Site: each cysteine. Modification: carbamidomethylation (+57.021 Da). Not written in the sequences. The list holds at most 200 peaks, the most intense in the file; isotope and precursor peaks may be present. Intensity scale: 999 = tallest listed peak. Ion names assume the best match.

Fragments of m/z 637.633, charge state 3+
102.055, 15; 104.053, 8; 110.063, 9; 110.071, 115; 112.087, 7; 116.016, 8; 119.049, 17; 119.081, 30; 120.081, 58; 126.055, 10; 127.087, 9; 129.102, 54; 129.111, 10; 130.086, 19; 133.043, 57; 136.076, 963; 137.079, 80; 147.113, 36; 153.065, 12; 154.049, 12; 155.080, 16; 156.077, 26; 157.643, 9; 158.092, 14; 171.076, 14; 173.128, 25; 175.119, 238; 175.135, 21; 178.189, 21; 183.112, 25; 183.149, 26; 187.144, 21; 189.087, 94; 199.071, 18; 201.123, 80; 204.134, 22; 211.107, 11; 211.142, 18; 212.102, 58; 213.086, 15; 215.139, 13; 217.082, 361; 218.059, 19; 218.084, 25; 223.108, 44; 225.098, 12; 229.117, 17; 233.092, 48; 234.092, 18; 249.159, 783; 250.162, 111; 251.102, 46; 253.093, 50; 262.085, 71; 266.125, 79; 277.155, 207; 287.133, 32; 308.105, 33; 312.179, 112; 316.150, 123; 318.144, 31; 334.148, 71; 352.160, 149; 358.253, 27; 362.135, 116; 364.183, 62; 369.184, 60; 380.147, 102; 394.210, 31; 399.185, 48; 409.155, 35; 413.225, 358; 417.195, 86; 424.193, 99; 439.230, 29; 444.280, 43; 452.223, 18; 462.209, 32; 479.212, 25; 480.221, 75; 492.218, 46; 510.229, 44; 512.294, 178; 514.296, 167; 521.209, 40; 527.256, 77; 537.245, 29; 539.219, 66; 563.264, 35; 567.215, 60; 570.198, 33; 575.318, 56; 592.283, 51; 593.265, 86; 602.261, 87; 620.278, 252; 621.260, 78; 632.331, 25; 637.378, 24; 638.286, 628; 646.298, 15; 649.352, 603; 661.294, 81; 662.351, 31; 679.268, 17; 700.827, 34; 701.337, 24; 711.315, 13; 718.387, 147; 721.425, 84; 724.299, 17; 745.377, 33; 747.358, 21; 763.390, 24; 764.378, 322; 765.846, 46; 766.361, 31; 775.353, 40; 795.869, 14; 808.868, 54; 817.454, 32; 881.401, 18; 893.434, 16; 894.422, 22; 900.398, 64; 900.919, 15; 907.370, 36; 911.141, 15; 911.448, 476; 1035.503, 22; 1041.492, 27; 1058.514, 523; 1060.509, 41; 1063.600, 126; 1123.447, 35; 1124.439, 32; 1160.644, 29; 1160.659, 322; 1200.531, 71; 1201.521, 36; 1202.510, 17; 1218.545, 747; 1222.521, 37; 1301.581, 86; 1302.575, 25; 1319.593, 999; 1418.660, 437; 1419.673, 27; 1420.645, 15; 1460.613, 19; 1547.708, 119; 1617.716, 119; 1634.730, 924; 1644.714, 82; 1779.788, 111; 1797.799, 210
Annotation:
102.055: E immonium
110.071: H immonium
112.087: R-NH3 immonium
120.081: F immonium
133.043: C(cam) immonium
136.076: Y immonium
137.079: Y immonium M+1
158.092: y1-NH3
173.128: int(VT-CO)
175.119: y1
183.112: int(VT-H2O)
189.087: int(SE-CO)
199.071: int(SE-H2O)
201.123: int(VT)
211.107: int(EV-H2O)
217.082: int(SE)
218.084: int(SE) M+1
223.108: int(YS-CO)
225.098: int(DH-CO)
229.117: int(EV)
233.092: int(YS-H2O)
234.092: int(TC-CO)
249.159: a2
250.162: a2 M+1
251.102: int(YS)
253.093: int(DH)
262.085: int(TC)
277.155: b2
308.105: int(CF)
312.179: y2
316.150: int(SEV)
352.160: int(DHV)
362.135: int(YSE-H2O)
364.183: b3
380.147: int(YSE)
409.155: int(TCF)
413.225: y3
417.195: int(SEVT)
479.212: int(YSEV)
512.294: y4
570.198: int(CFFD)
632.331: y5-NH3
649.352: y5
700.827: y11-H2O(2+)
747.358: y6-NH3
764.378: y6
765.846: y12-NH3(2+)
808.868: y13-H2O(2+)
893.434: y7-H2O
894.422: y7-NH3
911.448: y7
1041.492: y8-NH3
1058.514: y8
1200.531: y9-H2O
1218.545: y9
1301.581: y10-H2O
1302.575: y10-H2O M+1
1319.593: y10
1418.660: y11
1419.673: y11 M+1
1547.708: y12
1617.716: y13-NH3
1634.730: y13
1779.788: y14-H2O
1797.799: y14
Match: IYSEVTCFFDHVTHR
Conf.: very strong, 99%
Molecular formula: C86H123N23O25S; Measured neutral mass: 1909.877 Da; Stretches of unproven order: none

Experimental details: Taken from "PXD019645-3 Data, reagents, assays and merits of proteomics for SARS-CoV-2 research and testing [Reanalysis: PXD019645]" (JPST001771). Experimental condition: material: cells. Peptides were produced with trypsin as the protease. The mass spectrometer used for acquisition was Orbitrap Fusion Lumos.